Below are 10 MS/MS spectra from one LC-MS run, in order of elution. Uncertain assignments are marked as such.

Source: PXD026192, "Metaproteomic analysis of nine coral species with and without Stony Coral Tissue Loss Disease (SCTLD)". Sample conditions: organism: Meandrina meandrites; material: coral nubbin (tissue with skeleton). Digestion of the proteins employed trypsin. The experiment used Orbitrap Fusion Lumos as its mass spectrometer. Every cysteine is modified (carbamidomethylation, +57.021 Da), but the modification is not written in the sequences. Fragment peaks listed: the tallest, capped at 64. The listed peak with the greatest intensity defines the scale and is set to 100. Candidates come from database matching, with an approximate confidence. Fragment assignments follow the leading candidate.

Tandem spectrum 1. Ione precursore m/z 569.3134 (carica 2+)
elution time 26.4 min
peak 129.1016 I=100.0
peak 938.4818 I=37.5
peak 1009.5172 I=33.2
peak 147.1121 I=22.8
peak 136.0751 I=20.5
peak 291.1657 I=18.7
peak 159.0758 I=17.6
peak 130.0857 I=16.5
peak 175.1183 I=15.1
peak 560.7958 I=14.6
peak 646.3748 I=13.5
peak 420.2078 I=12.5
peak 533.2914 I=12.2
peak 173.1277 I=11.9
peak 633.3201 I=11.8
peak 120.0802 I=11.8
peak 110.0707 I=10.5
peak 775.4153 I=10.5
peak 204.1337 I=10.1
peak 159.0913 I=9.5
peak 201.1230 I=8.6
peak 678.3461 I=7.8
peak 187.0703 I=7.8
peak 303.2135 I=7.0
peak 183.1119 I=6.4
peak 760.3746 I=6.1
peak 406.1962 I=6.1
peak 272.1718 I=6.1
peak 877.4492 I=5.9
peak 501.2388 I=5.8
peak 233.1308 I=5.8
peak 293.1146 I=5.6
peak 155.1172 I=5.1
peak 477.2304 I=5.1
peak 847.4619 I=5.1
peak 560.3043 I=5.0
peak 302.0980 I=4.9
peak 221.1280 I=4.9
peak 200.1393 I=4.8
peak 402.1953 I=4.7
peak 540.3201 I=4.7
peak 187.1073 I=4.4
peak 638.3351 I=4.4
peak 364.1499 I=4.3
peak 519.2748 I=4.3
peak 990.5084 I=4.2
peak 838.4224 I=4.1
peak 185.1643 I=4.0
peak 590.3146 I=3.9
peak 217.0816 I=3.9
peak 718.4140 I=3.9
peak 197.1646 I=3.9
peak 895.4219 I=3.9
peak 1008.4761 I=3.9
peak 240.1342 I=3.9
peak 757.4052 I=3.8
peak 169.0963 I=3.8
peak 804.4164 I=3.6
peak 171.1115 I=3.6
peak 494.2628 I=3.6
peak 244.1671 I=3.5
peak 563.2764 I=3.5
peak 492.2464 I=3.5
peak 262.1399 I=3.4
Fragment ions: 129.1016 [y1-H2O] | 130.0857 [y1-NH3] | 136.0751 [immonium Y] | 147.1121 [y1] | 183.1119 [b2-NH3] | 187.1073 [y2-NH3] | 200.1393 [b2] | 204.1337 [y2] | 217.0816 [int. ES] | 291.1657 [y3] | 293.1146 [int. YE] | 364.1499 [int. AYE] | 402.1953 [y4-H2O] | 406.1962 [int. YEL] | 420.2078 [y4] | 477.2304 [int. AYEL] | 492.2464 [b4] | 533.2914 [y5] | 560.3043 [p-H2O++] | 560.7958 [p-NH3++] | 646.3748 [y6] | 718.4140 [b6] | 757.4052 [y7-H2O] | 775.4153 [y7] | 847.4619 [b7] | 938.4818 [y8] | 1009.5172 [y9]
Proposed peptides:
* KAYELLESGK 99%
Mods: none | Calculated mass: 1136.6077 Da | Neutral mass: 1136.612 Da | Order not shown by the fragments: none

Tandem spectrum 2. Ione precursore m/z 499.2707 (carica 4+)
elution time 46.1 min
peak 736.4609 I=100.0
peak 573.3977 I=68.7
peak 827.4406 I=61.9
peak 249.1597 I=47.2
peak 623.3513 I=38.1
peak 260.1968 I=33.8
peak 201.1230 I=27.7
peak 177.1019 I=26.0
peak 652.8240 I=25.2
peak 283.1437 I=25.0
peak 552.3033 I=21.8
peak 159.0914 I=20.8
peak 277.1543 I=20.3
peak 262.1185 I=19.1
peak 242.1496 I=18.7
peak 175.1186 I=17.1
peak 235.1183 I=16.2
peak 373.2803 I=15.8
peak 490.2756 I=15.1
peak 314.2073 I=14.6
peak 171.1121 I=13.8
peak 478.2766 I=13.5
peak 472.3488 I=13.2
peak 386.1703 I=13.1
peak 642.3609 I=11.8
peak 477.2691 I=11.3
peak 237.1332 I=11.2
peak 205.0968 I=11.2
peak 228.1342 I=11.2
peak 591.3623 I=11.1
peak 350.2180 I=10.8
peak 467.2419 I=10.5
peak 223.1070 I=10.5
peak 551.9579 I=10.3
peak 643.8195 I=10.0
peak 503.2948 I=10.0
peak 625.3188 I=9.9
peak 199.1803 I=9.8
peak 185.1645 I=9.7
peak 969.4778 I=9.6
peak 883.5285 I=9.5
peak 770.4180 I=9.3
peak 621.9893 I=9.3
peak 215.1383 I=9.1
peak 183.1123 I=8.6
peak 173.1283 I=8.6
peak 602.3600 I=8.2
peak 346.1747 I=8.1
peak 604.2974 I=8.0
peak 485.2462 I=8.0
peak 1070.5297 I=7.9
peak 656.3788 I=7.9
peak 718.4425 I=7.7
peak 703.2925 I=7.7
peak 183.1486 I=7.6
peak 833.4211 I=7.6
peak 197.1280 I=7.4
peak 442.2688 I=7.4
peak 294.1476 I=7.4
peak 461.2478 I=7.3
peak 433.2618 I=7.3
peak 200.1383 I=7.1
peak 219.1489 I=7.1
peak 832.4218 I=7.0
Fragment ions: 159.0914 [immonium W] | 242.1496 [b2] | 260.1968 [y2] | 350.2180 [int. VHL] | 461.2478 [b4-NH3] | 478.2766 [b4] | 485.2462 [y8++] | 503.2948 [y4] | 551.9579 [y14+++] | 591.3623 [b5] | 602.3600 [y5] | 604.2974 [y10++] | 643.8195 [y11-H2O++] | 652.8240 [y11++] | 827.4406 [y14++] | 832.4218 [y7] | 969.4778 [y8] | 1070.5297 [y9]
Proposed peptides:
* LQVHLVPHTHDDVGWLK 99%
Mods: none | Calculated mass: 1993.0534 Da | Neutral mass: 1993.054 Da | Order not shown by the fragments: L1-Q2, G14-W15, L16-K17

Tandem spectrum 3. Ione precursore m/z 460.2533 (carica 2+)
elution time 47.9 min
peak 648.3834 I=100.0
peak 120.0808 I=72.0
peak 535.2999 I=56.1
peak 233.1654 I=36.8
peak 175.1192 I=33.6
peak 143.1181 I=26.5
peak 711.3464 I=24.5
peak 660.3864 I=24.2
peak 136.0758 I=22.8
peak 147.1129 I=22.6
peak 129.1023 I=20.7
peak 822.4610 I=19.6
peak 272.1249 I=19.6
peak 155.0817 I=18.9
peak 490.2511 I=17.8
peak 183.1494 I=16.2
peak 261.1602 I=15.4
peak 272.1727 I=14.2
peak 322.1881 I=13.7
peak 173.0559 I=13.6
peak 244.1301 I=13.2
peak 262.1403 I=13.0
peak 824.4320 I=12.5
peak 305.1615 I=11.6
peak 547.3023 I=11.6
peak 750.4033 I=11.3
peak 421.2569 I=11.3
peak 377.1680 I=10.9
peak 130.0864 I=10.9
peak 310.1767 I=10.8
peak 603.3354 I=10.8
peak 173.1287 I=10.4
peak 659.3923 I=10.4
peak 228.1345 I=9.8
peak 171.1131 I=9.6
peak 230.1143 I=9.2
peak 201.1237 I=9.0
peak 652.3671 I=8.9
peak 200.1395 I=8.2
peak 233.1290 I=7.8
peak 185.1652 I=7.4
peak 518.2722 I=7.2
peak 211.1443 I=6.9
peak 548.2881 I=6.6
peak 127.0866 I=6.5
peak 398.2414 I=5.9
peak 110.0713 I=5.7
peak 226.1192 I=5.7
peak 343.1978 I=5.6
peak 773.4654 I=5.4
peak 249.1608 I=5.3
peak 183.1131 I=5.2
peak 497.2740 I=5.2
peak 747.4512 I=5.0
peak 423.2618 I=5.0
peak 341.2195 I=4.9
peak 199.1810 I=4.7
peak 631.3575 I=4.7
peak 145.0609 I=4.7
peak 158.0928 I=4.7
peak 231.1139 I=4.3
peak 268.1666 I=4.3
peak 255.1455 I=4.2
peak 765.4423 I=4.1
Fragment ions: no ion series assigned
Proposed peptides: not identified
Neutral mass: 918.492 Da

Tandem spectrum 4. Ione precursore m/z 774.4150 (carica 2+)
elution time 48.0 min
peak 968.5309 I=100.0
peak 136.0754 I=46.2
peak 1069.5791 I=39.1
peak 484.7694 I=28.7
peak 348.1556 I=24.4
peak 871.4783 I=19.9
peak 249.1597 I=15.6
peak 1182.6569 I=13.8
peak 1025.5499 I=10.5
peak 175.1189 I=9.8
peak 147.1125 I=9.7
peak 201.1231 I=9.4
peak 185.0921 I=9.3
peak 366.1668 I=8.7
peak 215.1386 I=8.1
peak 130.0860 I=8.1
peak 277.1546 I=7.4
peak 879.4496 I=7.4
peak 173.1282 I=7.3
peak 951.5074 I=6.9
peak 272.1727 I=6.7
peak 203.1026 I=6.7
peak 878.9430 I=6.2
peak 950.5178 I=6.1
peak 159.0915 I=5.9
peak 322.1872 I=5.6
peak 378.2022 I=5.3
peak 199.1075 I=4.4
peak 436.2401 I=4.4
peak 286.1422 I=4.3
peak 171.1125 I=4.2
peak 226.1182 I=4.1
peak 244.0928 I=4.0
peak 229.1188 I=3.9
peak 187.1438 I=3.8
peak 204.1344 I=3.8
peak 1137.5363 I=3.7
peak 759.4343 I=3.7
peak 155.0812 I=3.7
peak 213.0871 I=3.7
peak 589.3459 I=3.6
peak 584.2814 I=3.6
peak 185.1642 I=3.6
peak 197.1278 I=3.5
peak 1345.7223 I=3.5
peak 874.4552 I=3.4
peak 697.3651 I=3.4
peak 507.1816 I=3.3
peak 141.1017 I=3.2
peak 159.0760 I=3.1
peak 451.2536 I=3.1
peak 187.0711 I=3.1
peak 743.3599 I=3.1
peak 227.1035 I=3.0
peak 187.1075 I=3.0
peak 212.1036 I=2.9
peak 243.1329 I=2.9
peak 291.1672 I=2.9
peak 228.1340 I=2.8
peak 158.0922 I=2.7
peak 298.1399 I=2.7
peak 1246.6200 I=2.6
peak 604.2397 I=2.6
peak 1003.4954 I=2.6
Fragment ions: 136.0754 [immonium Y] | 155.0812 [int. PG] | 158.0922 [y1-NH3] | 171.1125 [int. TP-CO] | 175.1189 [y1] | 185.0921 [b2-H2O] | 187.1438 [int. IT-CO] | 197.1278 [int. IT-H2O] | 199.1075 [int. TP] | 203.1026 [b2] | 215.1386 [int. IT] | 249.1597 [int. YI-CO] | 272.1727 [y2] | 277.1546 [int. YI] | 348.1556 [b3-H2O] | 366.1668 [b3] | 378.2022 [int. TYI] | 436.2401 [y8++] | 484.7694 [y9++] | 584.2814 [int. PPGQGF] | 589.3459 [y5] | 871.4783 [y8] | 951.5074 [y9-NH3] | 968.5309 [y9] | 1069.5791 [y10] | 1182.6569 [y11] | 1345.7223 [y12]
Proposed peptides:
* TTYITPPGQGFLPR 99%
Mods: none | Calculated mass: 1546.8144 Da | Neutral mass: 1546.815 Da | Order not shown by the fragments: P7-Q9, G10-L12

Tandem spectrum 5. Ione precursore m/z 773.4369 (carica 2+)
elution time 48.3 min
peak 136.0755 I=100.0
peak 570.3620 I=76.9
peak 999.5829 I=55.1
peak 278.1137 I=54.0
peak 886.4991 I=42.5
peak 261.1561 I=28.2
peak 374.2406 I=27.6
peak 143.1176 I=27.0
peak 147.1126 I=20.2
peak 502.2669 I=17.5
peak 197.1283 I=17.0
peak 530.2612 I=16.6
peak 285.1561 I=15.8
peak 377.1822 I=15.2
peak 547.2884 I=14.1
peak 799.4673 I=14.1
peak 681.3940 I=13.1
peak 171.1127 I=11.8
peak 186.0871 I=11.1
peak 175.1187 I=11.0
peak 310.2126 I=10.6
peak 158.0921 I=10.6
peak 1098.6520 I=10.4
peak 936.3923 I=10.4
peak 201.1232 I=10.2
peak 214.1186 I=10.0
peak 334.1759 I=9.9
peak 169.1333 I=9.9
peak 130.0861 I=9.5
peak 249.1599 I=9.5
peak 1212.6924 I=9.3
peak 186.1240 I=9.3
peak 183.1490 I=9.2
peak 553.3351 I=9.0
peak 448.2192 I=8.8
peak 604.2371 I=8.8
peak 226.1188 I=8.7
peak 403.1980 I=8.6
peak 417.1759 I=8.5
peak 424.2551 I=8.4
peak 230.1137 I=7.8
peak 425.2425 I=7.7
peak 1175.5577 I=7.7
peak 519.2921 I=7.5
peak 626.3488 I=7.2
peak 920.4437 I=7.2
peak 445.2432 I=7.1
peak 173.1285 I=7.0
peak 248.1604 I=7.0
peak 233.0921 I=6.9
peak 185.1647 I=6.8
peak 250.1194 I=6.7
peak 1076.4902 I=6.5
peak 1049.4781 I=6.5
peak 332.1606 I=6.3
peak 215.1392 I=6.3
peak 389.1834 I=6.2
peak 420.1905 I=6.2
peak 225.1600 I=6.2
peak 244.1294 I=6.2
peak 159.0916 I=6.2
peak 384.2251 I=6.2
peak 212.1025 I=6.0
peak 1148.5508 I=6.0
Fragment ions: 130.0861 [y1-NH3] | 136.0755 [immonium Y] | 143.1176 [a2] | 147.1126 [y1] | 169.1333 [int. PV-CO] | 171.1127 [b2] | 173.1285 [int. LS-CO] | 186.1240 [int. NV-CO] | 197.1283 [int. PV] | 201.1232 [int. LS] | 212.1025 [int. TQ-H2O] | 214.1186 [int. NV] | 226.1188 [int. QP] | 230.1137 [int. TQ] | 244.1294 [y2-NH3] | 250.1194 [int. YN-CO] | 261.1561 [y2] | 278.1137 [int. YN] | 310.2126 [int. PVL] | 334.1759 [b3] | 374.2406 [y3] | 377.1822 [int. YNV] | 424.2551 [int. PVLN] | 448.2192 [b4] | 519.2921 [a5] | 530.2612 [b5-NH3] | 547.2884 [b5] | 553.3351 [y5-NH3] | 570.3620 [y5] | 681.3940 [y6-NH3] | 799.4673 [y7] | 886.4991 [y8] | 999.5829 [y9] | 1098.6520 [y10] | 1212.6924 [y11]
Proposed peptides:
* GLYNVLSTQPVLNK 99%
Mods: none | Calculated mass: 1544.8562 Da | Neutral mass: 1544.859 Da | Order not shown by the fragments: G1-L2, T8-Q9, P10-V11

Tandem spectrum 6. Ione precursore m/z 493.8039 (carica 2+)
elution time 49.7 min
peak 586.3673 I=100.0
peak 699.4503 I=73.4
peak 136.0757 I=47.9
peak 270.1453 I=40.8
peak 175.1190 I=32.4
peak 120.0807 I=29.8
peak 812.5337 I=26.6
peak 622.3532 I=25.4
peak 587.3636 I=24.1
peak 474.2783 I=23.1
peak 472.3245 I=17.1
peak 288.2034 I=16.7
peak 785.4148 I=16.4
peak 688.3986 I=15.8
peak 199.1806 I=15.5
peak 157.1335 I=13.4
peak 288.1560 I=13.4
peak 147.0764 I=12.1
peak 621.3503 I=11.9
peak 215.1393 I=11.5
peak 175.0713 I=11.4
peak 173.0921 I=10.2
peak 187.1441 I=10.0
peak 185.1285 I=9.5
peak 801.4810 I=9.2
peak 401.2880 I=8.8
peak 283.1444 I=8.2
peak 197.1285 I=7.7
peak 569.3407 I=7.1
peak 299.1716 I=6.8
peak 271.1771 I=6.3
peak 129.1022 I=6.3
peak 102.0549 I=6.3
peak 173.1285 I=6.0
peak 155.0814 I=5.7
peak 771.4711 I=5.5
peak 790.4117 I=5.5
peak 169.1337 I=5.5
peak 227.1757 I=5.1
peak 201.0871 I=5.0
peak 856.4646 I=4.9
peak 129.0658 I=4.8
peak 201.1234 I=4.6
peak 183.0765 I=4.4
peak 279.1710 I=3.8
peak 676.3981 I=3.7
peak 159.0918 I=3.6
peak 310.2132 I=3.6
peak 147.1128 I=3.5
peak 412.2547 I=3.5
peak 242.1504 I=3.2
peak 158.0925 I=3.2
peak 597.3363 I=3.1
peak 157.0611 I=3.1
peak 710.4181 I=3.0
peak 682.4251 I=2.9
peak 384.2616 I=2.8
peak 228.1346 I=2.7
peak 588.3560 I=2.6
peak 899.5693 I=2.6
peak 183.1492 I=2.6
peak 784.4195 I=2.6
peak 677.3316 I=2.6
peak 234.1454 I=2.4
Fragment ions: 147.0764 [a2] | 157.0611 [b2-H2O] | 157.1335 [int. AI-CO] | 158.0925 [y1-NH3] | 173.1285 [int. SL-CO] | 175.0713 [b2] | 175.1190 [y1] | 185.1285 [int. AI] | 199.1806 [int. LI-CO] | 201.1234 [int. SL] | 227.1757 [int. LI] | 228.1346 [int. IN] | 270.1453 [b3-H2O] | 271.1771 [y2-NH3] | 288.1560 [b3] | 288.2034 [y2] | 299.1716 [int. INA] | 384.2616 [y3-NH3] | 401.2880 [y3] | 412.2547 [int. LINA] | 472.3245 [y4] | 569.3407 [y5-NH3] | 586.3673 [y5] | 682.4251 [y6-NH3] | 699.4503 [y6] | 812.5337 [y7] | 899.5693 [y8]
Proposed peptides:
* SSLINAIIR 50%
* SSLINALLR 50%
Neutral mass: 985.593 Da

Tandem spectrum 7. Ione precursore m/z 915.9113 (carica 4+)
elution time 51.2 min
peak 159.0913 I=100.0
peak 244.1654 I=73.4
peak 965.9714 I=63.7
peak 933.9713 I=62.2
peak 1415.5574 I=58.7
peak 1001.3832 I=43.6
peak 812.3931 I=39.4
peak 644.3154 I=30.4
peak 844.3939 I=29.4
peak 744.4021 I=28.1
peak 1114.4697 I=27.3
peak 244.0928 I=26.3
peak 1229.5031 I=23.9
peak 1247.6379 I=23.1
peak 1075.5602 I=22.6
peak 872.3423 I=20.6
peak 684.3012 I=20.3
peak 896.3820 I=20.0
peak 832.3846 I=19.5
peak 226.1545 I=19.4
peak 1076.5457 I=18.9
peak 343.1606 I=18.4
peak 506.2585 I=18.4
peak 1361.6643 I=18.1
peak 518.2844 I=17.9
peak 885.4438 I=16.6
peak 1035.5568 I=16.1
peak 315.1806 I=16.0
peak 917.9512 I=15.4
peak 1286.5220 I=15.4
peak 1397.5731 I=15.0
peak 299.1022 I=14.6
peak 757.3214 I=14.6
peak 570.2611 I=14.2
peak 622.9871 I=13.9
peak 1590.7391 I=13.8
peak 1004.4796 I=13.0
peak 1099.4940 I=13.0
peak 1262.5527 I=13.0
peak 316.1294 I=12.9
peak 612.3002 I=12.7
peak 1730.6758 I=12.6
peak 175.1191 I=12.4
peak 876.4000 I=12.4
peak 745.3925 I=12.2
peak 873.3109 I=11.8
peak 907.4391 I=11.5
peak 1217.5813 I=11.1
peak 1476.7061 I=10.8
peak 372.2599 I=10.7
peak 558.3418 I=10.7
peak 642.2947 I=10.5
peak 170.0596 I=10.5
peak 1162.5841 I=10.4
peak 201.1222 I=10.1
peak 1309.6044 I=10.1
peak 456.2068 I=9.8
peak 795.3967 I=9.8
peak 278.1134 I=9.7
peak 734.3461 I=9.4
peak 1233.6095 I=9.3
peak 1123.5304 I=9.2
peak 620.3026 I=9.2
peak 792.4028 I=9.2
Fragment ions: 159.0913 [immonium W] | 226.1545 [b2] | 244.1654 [y2] | 315.1806 [int. WK] | 316.1294 [int. EW] | 343.1606 [int. IDN] | 372.2599 [y3] | 456.2068 [b4] | 518.2844 [y8++] | 558.3418 [y4] | 570.2611 [int. PPM(ox)ID] | 642.2947 [b5] | 644.3154 [y16+++] | 684.3012 [int. PPM(ox)IDN] | 744.4021 [y6] | 757.3214 [b6] | 795.3967 [y13++] | 872.3423 [b7] | 933.9713 [y16-CH4SO++] | 965.9714 [y16++] | 1001.3832 [b8] | 1035.5568 [y8] | 1114.4697 [b9] | 1123.5304 [y18++] | 1229.5031 [b10] | 1247.6379 [y10] | 1286.5220 [b11] | 1415.5574 [b12] | 1476.7061 [y12] | 1730.6758 [b14]
Proposed peptides:
* KPDDWDDEIDGEWEPPM(ox)IDNPDYKGEWKPK 99%
Mods: oxidation on M17 | Calculated mass: 3659.6039 Da | Neutral mass: 3659.616 Da | Order not shown by the fragments: K1-P2, W13-E14, P15-M17, D19-N20, P21-D22, Y23-K24, G25-E26, P29-K30

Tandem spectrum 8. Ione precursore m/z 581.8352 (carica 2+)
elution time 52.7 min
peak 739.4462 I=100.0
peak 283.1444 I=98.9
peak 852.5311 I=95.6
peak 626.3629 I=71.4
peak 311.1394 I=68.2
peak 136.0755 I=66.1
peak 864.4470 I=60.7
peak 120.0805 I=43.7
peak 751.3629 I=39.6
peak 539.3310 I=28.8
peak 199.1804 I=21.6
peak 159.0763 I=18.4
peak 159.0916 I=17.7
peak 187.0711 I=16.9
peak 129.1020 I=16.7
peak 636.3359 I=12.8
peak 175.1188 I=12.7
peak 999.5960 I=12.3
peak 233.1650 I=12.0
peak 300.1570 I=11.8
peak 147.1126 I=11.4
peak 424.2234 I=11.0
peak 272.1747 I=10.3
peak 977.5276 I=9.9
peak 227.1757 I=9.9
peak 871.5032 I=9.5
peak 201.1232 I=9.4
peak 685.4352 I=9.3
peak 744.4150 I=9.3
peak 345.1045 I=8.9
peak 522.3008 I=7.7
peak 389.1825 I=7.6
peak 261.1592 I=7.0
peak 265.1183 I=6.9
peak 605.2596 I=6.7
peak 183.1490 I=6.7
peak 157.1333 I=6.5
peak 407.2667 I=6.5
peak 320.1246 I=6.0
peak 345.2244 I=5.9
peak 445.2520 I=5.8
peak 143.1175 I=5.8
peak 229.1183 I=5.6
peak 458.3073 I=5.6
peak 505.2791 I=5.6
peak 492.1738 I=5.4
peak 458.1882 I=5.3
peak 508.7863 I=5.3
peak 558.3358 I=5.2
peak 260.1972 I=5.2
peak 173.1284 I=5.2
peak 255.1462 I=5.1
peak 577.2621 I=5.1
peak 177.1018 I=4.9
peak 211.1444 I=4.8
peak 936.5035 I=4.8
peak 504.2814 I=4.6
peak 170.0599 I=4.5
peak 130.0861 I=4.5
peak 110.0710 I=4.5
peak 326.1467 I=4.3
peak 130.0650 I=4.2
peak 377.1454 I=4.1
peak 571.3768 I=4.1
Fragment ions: 120.0805 [immonium F] | 136.0755 [immonium Y] | 173.1284 [int. IS-CO] | 175.1188 [y1] | 183.1490 [int. PL-CO] | 199.1804 [int. II-CO] | 201.1232 [int. IS] | 211.1444 [int. PL] | 227.1757 [int. II] | 233.1650 [int. FI-CO] | 255.1462 [y2-NH3] | 261.1592 [int. FI] | 272.1747 [y2] | 283.1444 [a2] | 311.1394 [b2] | 424.2234 [b3] | 522.3008 [y5-NH3] | 539.3310 [y5] | 626.3629 [y6] | 739.4462 [y7] | 852.5311 [y8] | 999.5960 [y9]
Proposed peptides:
* YFIISPLGPR 99%
Mods: none | Calculated mass: 1161.6546 Da | Neutral mass: 1161.656 Da | Order not shown by the fragments: P6-G8

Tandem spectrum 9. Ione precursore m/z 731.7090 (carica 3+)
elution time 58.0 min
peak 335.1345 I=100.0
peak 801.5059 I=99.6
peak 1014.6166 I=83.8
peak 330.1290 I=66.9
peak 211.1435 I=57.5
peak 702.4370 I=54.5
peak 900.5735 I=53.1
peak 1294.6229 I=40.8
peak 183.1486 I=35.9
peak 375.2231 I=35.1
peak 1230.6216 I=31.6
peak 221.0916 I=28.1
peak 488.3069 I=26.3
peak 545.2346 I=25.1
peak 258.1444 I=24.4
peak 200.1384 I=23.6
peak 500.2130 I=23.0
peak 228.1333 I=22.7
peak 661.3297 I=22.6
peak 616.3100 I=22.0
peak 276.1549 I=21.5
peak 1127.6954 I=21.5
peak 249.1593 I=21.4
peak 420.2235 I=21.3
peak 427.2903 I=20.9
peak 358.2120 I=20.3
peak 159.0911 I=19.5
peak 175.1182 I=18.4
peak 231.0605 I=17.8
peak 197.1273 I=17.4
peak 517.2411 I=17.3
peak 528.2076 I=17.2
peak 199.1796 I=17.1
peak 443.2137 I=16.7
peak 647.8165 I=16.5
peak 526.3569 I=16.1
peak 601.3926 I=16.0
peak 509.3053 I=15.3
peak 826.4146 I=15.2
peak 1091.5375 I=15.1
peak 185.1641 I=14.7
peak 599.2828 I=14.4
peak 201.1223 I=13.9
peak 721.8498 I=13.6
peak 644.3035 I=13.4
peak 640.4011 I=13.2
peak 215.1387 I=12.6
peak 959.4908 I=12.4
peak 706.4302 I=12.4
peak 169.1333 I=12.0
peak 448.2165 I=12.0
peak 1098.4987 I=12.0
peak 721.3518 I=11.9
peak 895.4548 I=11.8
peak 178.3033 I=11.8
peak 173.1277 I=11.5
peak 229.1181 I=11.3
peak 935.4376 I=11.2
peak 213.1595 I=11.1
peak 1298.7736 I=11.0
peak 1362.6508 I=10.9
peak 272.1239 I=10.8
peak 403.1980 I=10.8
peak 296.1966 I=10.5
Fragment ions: 231.0605 [b2] | 330.1290 [b3] | 443.2137 [b4] | 599.2828 [y9++] | 647.8165 [y10++] | 721.3518 [y11++] | 721.8498 [y11++ isotope] | 826.4146 [y13++] | 935.4376 [y7] | 1098.4987 [y8] | 1230.6216 [y10-CH4SO] | 1294.6229 [y10]
Proposed peptides:
* DDVIVPLFPVYTHQQM(ox)FK 90%
Mods: oxidation on M16 | Calculated mass: 2192.0976 Da | Neutral mass: 2192.105 Da | Order not shown by the fragments: P6-L7, T12-K18

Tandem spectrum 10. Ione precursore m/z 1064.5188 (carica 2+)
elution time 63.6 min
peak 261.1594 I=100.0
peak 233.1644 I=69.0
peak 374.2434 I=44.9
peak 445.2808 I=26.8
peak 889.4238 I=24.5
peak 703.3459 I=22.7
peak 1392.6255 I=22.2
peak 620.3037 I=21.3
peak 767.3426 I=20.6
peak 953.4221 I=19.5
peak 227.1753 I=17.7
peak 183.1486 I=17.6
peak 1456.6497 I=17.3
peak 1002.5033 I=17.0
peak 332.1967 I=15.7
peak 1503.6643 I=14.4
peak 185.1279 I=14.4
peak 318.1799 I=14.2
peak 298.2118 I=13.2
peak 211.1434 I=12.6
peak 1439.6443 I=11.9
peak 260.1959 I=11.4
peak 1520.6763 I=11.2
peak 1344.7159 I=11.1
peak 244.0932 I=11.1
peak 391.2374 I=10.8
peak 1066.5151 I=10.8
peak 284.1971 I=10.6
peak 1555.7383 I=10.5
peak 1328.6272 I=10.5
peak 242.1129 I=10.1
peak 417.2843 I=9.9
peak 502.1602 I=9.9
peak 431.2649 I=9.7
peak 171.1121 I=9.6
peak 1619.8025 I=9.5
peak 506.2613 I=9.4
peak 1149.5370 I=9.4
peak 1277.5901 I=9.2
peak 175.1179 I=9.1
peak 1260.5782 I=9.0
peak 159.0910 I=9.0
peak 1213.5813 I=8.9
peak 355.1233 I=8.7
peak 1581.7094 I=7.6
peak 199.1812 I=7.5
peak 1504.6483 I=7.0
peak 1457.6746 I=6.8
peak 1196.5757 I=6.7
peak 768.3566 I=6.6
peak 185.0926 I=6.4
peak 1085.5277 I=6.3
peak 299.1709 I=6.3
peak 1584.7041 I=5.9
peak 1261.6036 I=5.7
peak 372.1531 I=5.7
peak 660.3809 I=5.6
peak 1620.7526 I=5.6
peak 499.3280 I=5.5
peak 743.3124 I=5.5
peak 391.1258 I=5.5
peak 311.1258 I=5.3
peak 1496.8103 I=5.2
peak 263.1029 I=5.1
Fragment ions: 159.0910 [immonium W] | 171.1121 [int. AV] | 185.1279 [int. LA] | 199.1812 [int. LL-CO] | 227.1753 [int. LL] | 233.1644 [a2] | 244.0932 [int. QD] | 260.1959 [y2] | 261.1594 [b2] | 284.1971 [int. LAV] | 298.2118 [int. LLA] | 299.1709 [int. AVQ] | 372.1531 [int. QDQ] | 374.2434 [b3] | 391.1258 [int. DQM(ox)] | 391.2374 [y3] | 417.2843 [a4] | 445.2808 [b4] | 506.2613 [y4] | 620.3037 [y5] | 703.3459 [y6-CH4SO] | 767.3426 [y6] | 889.4238 [y7-CH4SO] | 953.4221 [y7] | 1002.5033 [y8-CH4SO] | 1066.5151 [y8] | 1149.5370 [y9-CH4SO] | 1392.6255 [y11-CH4SO] | 1584.7041 [y12]
Proposed peptides:
* FLLAVQDQM(ox)LWM(ox)NDMLK 99%
Mods: oxidation on M9 and oxidation on M12 | Calculated mass: 2127.0203 Da | Neutral mass: 2127.023 Da | Order not shown by the fragments: F1-L2, Q6-M9, L16-K17